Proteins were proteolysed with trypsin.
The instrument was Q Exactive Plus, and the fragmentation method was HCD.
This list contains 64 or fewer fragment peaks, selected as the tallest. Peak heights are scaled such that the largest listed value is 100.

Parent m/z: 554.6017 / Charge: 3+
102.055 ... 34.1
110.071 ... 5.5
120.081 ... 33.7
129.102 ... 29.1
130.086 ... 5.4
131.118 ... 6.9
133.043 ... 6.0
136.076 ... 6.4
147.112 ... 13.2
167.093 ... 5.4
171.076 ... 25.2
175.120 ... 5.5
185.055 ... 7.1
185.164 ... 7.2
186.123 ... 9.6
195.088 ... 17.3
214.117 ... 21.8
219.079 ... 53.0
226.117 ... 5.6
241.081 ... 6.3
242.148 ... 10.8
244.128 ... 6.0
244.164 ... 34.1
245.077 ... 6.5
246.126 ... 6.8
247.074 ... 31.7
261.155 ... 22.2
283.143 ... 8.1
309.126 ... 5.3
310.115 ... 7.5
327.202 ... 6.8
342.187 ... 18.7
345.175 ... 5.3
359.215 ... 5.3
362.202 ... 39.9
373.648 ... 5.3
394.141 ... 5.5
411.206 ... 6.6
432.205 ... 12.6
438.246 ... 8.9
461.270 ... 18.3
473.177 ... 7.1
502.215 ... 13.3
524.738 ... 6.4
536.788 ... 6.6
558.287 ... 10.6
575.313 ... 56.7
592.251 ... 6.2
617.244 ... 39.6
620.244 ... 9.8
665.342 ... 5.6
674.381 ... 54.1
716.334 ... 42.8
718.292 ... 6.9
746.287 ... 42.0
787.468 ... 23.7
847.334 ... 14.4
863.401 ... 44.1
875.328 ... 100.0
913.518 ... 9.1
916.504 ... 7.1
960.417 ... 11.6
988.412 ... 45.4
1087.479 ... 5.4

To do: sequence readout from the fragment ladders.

The precursor sits at m/z 554.6017 with charge 3+, so the neutral mass is 1660.783 Da.

The y ions, taken from the C-terminus, build up from water plus a proton (19.018):
y1 147.112: +128.094 = K
y2 261.155: +114.043 = N
y3 362.202: +101.047 = T
y4 461.270: +99.068 = V
y5 575.313: +114.043 = N
y6 674.381: +99.068 = V
y7 787.468: +113.087 = L/I
y8 916.504: +129.036 = E
Intact peptide (MH+) less the final y ion: 745.29 = unidentified residues

b series read N-terminus first; origin at a proton (1.007):
b 342.187: +341.180 = unidentified residues
b 502.215: +160.028 = C(+57.02)
b 617.244: +115.029 = D
b 746.287: +129.043 = E
b 875.328: +129.041 = E
b 988.412: +113.084 = L/I
b 1087.479: +99.067 = V

Partial sequence: [gap 341.180]C[Carbamidomethyl]DEELVNVTNK. Leu and Ile weigh the same, so both are written L.

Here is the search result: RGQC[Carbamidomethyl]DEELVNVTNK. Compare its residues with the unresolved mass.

RGQ accounts for the 341.180 gap (calc. 341.181).
The peptide's calculated mass is 1660.784 Da.

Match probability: 99%
Explained peaks: imm E (102.055), y1-H2O (129.102), y1-NH3 (130.086), imm C(cam) (133.043), y1 (147.112), int(VN-CO) (186.123), int(VN) (214.117), y2-NH3 (244.128), int(DE) (245.077), y2 (261.155), b5 2+ (309.126), int(LVN) (327.202), b3 (342.187), y3-NH3 (345.175), y3 (362.202), b6 2+ (373.648), y4 (461.270), b4 (502.215), y5-NH3 (558.287), y5 (575.313), b5 (617.244), y6 (674.381), a6 (718.292), b6 (746.287), y7 (787.468), a7 (847.334), b7 (875.328), y8 (916.504), a8 (960.417), b8 (988.412), b9 (1087.479)
Looks chimeric with: DMFYDGHPK [z=2] - y2 (244.164), b2 (247.074), b3 (394.141), y4 (438.246), y6 (716.334), y7 (863.401)